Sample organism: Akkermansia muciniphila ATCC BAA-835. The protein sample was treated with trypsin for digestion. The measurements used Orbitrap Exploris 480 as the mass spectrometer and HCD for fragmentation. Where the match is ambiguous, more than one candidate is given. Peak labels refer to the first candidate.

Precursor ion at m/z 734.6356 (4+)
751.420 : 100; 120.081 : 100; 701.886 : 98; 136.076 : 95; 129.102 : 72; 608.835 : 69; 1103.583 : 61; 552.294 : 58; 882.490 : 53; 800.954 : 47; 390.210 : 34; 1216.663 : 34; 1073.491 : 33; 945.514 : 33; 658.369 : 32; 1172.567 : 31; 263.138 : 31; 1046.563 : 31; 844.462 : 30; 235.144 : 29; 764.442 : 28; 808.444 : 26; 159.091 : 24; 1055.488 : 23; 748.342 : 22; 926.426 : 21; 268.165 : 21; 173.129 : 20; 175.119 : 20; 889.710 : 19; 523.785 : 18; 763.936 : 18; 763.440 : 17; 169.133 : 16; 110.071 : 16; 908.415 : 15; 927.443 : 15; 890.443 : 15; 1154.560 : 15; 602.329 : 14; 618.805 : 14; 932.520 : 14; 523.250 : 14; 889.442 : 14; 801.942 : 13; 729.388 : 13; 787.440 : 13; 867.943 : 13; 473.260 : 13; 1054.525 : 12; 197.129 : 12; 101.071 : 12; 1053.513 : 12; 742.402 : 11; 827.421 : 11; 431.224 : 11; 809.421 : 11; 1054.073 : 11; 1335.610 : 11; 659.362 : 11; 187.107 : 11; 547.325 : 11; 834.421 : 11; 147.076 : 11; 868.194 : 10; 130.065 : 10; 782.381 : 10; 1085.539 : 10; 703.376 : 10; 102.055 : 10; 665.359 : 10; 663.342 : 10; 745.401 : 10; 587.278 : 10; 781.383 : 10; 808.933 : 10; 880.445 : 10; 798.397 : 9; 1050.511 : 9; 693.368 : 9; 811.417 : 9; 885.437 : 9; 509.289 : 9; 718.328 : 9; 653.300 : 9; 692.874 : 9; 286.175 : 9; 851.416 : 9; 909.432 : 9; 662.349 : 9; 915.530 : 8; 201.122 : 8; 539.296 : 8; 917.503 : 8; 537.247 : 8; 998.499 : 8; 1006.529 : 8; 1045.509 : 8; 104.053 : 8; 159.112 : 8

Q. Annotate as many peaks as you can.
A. 175.119 y1 +R, 602.329 y5, 787.440 y7 +GK, 844.462 y8 +G, 945.514 y9 +T, 473.260 y9^2, 1046.563 y10 +T, 523.785 y10^2, 1103.583 y11 +G, 552.294 y11^2, 1216.663 y12 +L, 608.835 y12^2, 658.369 y13^2 +V, 701.886 y14^2 +S, 751.420 y15^2 +V, 800.954 y16^2 +V, 882.490 y17^2 +Y, 782.381 b6, 926.426 b8 +SG, 1073.491 b9 +F, 537.247 b9^2, 1172.567 b10 +V, 1335.610 b11 +Y, 692.874 y14-H2O^2, 693.368 y14-NH3^2, 908.415 b8-H2O, 1055.488 b9-H2O, 1154.560 b10-H2O, 102.055 a1, 159.112 internal VS-CO, 187.107 internal VS, 235.144 internal VY-CO, 263.138 internal VY, 268.165 internal VVS-H2O, 286.175 internal VVS, 120.081 Imm-F, 136.076 Imm-Y

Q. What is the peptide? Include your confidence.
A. EYKPYTSGFVYVVSVLGTTGGKANLER
Posterior probability: 99%

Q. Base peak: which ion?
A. The annotation at m/z 751.420 is y15^2, which stands for the last 15 residues (VSVLGTTGGKANLER), charge 2+.

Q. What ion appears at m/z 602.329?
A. The peak at m/z 602.329 is y5: the last 5 residues (ANLER), charge 1+.

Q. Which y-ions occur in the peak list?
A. y1, y5, y7, y8, y9, y10, y11, y12, y13, y14, y15, y16 and y17.

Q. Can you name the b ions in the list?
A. b6, b8, b9, b10 and b11.